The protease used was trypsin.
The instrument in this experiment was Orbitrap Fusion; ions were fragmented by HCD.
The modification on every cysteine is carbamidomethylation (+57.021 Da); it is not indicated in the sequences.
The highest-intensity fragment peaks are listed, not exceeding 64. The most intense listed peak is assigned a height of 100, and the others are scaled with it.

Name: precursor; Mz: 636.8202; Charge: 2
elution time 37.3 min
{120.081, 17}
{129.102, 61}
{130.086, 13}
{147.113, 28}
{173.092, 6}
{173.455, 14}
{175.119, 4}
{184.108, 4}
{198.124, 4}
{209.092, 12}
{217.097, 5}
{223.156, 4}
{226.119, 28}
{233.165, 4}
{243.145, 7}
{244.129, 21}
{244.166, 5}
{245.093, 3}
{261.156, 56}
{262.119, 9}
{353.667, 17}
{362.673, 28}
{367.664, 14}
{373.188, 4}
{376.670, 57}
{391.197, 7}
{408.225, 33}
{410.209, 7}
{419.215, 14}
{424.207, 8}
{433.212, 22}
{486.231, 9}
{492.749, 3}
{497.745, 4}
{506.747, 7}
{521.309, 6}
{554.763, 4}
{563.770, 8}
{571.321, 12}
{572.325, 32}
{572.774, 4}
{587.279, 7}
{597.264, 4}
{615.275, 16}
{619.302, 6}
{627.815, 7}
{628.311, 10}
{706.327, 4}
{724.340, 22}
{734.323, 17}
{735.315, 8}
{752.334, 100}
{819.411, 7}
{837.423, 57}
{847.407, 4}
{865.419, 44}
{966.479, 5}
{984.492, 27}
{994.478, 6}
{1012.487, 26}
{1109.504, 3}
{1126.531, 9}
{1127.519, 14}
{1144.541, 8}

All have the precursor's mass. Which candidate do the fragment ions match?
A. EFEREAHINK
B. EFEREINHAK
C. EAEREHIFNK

C, peptide EAEREHIFNK.

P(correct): 0.99
Ion assignments: 147.113 is y1 +K, 261.156 is y2 +N, 408.225 is y3 +F, 521.309 is y4 +I, 486.231 is b4, 615.275 is b5 +E, 752.334 is b6 +H, 376.670 is b6++, 865.419 is b7 +I, 433.212 is b7++, 1012.487 is b8 +F, 506.747 is b8++, 1126.531 is b9 +N, 563.770 is b9++, 129.102 is y1-H2O, 130.086 is y1-NH3, 243.145 is y2-H2O, 244.129 is y2-NH3, 391.197 is y3-NH3, 597.264 is b5-H2O, 734.323 is b6-H2O, 367.664 is b6-H2O++, 847.407 is b7-H2O, 424.207 is b7-H2O++, 994.478 is b8-H2O, 497.745 is b8-H2O++, 1109.504 is b9-NH3, 554.763 is b9-H2O++, 173.092 is a2, 587.279 is a5, 724.340 is a6, 837.423 is a7, 984.492 is a8, 627.815 is p-H2O++, 628.311 is p-NH3++, 262.119 is internal FN, 120.081 is immonium F